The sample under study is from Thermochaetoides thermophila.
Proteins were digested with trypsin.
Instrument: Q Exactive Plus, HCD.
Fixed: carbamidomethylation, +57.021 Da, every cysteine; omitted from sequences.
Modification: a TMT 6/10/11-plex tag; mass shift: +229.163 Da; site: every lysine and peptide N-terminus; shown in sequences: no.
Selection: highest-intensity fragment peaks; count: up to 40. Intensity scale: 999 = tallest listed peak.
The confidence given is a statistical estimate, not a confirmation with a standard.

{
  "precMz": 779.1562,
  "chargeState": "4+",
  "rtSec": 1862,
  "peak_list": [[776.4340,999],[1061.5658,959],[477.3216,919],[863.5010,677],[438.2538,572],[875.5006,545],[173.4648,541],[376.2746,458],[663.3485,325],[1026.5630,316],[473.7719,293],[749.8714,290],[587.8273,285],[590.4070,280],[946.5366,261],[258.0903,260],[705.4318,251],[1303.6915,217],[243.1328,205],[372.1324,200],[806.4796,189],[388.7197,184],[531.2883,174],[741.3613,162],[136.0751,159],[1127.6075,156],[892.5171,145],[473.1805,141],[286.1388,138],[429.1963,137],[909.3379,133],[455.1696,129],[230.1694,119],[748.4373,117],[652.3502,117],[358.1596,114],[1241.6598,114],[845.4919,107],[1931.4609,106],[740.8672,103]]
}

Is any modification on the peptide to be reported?
No reportable modification.

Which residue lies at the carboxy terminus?
The residue is lysine (K).

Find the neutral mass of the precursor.
First m/z − 1.00728, then × 4: 3112.596 Da.

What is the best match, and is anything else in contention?
STSTGLVADLELAGAPCNTYGTDITK, probability 99%

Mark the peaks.
376.2746 y1; 477.3216 y2; 590.4070 y3; 705.4318 y4; 806.4796 y5; 863.5010 y6; 1026.5630 y7; 1127.6075 y8; 1241.6598 y9; 749.8714 y11++; 663.3485 b5; 776.4340 b6; 875.5006 b7; 946.5366 b8; 1061.5658 b9; 1303.6915 b11; 845.4919 y6-H2O; 740.8672 y11-H2O++; 741.3613 y11-NH3++; 748.4373 a6; 243.1328 internal LE; 258.0903 internal PC; 286.1388 internal VAD; 358.1596 internal DLE; 372.1324 internal PCN; 429.1963 internal ADLE; 473.1805 internal PCNT; 136.0751 immonium Y; 230.1694 intact tag